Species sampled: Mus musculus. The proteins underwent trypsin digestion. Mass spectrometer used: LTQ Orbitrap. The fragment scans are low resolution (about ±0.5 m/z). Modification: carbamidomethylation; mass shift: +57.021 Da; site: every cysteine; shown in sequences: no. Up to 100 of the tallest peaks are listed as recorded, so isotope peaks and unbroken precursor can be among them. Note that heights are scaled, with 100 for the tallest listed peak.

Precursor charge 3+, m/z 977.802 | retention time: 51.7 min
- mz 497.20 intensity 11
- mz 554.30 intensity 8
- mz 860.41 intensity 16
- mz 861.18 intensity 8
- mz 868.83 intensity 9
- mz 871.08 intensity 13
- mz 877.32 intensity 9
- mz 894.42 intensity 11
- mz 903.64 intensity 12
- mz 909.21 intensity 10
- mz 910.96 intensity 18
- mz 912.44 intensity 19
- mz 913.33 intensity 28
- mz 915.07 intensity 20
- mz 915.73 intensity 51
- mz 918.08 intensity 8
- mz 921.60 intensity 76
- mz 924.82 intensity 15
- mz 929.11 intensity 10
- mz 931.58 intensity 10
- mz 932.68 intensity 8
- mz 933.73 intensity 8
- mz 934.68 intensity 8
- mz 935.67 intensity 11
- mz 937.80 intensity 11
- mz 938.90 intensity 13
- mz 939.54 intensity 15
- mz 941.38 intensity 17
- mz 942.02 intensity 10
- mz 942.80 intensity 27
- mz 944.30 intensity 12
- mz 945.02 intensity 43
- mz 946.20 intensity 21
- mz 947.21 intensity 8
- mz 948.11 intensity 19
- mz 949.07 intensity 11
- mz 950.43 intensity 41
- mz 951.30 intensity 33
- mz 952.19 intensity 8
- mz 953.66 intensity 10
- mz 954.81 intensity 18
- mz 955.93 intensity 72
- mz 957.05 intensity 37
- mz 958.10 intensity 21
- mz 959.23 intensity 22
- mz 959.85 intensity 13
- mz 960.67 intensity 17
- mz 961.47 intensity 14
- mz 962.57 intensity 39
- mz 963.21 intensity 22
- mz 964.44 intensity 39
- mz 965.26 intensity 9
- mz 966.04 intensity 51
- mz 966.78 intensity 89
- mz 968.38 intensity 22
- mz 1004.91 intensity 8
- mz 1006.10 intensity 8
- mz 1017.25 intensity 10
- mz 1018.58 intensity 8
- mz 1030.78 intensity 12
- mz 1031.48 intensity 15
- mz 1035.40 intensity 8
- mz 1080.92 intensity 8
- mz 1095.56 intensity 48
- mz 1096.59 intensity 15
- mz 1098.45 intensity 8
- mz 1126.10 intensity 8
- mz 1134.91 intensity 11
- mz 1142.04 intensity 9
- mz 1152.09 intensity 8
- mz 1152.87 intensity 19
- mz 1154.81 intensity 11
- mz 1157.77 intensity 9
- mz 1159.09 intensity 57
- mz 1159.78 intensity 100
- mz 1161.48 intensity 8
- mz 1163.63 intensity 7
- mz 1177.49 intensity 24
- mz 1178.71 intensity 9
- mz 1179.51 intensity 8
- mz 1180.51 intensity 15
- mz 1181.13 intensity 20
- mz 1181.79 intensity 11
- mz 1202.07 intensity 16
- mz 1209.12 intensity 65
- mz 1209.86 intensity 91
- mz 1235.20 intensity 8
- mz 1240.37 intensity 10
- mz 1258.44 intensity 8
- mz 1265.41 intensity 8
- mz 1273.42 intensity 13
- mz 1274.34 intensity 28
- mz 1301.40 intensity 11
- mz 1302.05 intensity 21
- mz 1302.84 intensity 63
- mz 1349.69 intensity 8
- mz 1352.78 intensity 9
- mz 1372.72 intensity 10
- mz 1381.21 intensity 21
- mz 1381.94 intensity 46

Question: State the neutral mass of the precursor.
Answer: Evaluating 3 × (m/z − 1.00728) gives 2930.384 Da.

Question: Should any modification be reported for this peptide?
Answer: Yes, it has oxidation on M22.

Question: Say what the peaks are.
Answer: 962.57 = y7, 860.41 = y14(2+), 966.78 = y16(2+), 1095.56 = y18(2+), 1152.09 = y19(2+), 1180.51 = y20(2+), 1209.12 = y21(2+), 1302.05 = y23(2+), 1352.78 = y24(2+), 1381.21 = y25(2+), 945.02 = y26(3+), 921.60 = b19(2+), 1035.40 = b21(2+), 497.20 = b6-18, 554.30 = b7-18

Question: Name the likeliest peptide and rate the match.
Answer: VAGTGEGGLEELVEELNSGKVM[Oxidation]YAFCR
Confidence: 99%

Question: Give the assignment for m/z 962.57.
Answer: m/z 962.57, ion y7, the last 7 residues (VMYAFCR), charge 1+.

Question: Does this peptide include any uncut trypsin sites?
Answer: 1 missed, following K20.

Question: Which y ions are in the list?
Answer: y7, y14, y16, y18, y19, y20, y21, y23, y24, y25 and y26.

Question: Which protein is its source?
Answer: Drebrin-like protein (Dbnl, Q62418), residues 42 to 68.